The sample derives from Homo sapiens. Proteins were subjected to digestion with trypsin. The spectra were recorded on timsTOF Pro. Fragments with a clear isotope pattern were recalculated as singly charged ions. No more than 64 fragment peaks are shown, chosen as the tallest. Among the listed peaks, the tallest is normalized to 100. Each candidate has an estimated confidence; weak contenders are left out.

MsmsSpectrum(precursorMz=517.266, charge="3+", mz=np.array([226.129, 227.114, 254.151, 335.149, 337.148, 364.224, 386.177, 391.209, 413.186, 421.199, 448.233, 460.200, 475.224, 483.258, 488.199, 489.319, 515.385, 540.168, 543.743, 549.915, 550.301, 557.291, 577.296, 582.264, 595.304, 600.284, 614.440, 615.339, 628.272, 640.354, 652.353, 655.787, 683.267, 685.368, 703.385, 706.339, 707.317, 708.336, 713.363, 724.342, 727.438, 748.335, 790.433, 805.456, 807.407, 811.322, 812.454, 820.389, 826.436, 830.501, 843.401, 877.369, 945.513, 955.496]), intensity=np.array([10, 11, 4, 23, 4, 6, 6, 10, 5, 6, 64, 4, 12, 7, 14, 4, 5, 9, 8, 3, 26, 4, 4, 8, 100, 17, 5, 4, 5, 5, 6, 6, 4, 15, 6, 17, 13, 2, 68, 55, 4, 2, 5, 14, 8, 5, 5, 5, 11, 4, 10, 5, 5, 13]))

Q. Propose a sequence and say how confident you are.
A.
1) ILHGEYIEFIC(cam)R | 99%

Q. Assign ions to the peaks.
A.
335.149 y2
448.233 y3
595.304 y4
724.342 y5
550.301 b5
713.363 b6
826.436 b7
955.496 b8
577.296 y4-H2O
706.339 y5-H2O
707.317 y5-NH3
820.389 y6-NH3
685.368 a6

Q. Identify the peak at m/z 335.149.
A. The identity of the m/z 335.149 peak is y2: the last 2 residues (CR), charge 1+.

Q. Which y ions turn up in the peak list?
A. y2, y3, y4 and y5.